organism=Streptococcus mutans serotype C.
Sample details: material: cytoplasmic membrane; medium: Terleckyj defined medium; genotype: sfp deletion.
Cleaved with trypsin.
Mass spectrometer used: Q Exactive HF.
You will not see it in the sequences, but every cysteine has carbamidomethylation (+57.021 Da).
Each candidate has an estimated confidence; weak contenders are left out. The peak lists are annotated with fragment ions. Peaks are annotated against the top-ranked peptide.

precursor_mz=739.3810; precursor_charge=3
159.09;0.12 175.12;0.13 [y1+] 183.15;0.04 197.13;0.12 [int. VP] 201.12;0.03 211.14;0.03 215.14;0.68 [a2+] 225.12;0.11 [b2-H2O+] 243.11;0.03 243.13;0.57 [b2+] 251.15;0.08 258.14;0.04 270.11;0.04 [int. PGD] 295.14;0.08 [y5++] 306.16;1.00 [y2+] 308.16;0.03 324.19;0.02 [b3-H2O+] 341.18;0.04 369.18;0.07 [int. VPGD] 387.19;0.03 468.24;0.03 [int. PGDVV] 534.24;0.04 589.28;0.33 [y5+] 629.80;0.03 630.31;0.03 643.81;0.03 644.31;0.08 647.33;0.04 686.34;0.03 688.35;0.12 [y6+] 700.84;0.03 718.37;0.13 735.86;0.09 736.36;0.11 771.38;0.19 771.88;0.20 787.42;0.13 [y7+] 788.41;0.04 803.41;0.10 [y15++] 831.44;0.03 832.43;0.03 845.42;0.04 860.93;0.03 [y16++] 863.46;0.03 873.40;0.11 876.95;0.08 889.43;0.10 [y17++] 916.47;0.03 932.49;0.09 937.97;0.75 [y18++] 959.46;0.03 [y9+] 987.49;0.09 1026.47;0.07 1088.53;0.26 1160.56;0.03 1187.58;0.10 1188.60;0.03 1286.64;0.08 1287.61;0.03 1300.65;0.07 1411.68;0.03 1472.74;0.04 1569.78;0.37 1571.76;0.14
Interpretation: ELVPGDVVLLEAGDVVPADMR and a sodium ion in place of a proton (+21.982 Da), position not fixed by the fragments
Match confidence: 90%
Protein: P-type Ca(2+) transporter (IGS65_004415, A0AAX1K4V7)
Position in protein: 140-160
Organism: Streptococcus mutans
Neutral mass: 2215.121 Da